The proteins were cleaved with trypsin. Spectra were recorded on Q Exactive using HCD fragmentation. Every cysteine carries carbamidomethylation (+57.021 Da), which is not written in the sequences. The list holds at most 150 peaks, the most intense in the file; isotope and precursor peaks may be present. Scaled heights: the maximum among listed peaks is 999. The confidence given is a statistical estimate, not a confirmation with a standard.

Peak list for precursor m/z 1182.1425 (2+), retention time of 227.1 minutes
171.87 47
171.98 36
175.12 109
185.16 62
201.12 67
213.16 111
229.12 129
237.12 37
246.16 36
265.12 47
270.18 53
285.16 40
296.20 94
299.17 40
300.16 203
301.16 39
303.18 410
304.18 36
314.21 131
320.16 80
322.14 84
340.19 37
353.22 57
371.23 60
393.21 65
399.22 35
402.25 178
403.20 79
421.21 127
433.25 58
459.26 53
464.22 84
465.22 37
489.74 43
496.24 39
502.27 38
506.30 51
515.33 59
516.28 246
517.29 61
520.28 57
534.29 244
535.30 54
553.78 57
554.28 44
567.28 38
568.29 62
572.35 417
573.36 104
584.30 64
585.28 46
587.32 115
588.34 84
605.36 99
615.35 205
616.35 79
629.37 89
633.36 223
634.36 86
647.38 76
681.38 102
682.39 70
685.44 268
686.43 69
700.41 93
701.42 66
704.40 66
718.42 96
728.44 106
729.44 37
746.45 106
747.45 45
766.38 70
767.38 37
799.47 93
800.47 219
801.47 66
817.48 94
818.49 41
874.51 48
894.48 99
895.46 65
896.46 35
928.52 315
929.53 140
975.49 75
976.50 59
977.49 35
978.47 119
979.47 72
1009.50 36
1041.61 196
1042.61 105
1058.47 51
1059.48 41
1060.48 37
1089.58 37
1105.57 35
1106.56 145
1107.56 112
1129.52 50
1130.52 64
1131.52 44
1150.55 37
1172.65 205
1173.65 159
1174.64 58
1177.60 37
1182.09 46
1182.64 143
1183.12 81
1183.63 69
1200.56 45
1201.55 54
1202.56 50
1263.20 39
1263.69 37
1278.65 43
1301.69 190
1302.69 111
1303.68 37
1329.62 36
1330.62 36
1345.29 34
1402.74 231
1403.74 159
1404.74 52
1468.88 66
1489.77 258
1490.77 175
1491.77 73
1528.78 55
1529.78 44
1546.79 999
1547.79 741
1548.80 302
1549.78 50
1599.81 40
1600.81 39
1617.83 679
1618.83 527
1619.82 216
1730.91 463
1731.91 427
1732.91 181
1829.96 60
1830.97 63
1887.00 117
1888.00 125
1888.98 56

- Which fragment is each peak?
  175.12,y1
246.16,y2
303.18,y3
402.25,y4
515.33,y5
572.35,y6
685.44,y7
800.47,y8
928.52,y9
1041.61,y10
1172.65,y11
1301.69,y12
1402.74,y13
1489.77,y14
1546.79,y15
1617.83,y16
1730.91,y17
1887.00,y19
213.16,b2
314.21,b3
534.29,b5
633.36,b6
746.45,b7
817.48,b8
874.51,b9
1528.78,y15-H2O
1599.81,y16-H2O
296.20,b3-H2O
459.26,b4-H2O
516.28,b5-H2O
615.35,b6-H2O
728.44,b7-H2O
799.47,b8-H2O
185.16,a2
506.30,a5
605.36,a6
201.12,int. VT
229.12,int. DI
237.12,int. TY-CO
265.12,int. TY
270.18,int. GVL
320.16,int. YGV
322.14,int. TYG
399.22,int. DIGL
421.21,int. VTYG
433.25,int. YGVL
304.18,y3 M+1
517.29,b5-H2O M+1
535.30,b5 M+1
573.36,y6 M+1
616.35,b6-H2O M+1
634.36,b6 M+1
729.44,b7-H2O M+1
747.45,b7 M+1
801.47,y8 M+1
818.49,b8 M+1
929.53,y9 M+1
1042.61,y10 M+1
1173.65,y11 M+1
1174.64,y11 M+2
1302.69,y12 M+1
1403.74,y13 M+1
1404.74,y13 M+2
1490.77,y14 M+1
1491.77,y14 M+2
1529.78,y15-H2O M+1
1547.79,y15 M+1
1548.80,y15 M+2
1600.81,y16-H2O M+1
1618.83,y16 M+1
1619.82,y16 M+2
1731.91,y17 M+1
1732.91,y17 M+2
1888.00,y19 M+1

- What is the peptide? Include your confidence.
  LVTYGVLAGSTEMIQDIGLVGAR, 0.99

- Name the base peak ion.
  The peak at m/z 1546.79 is the ion y15, which here means the last 15 residues (GSTEMIQDIGLVGAR), charge 1+.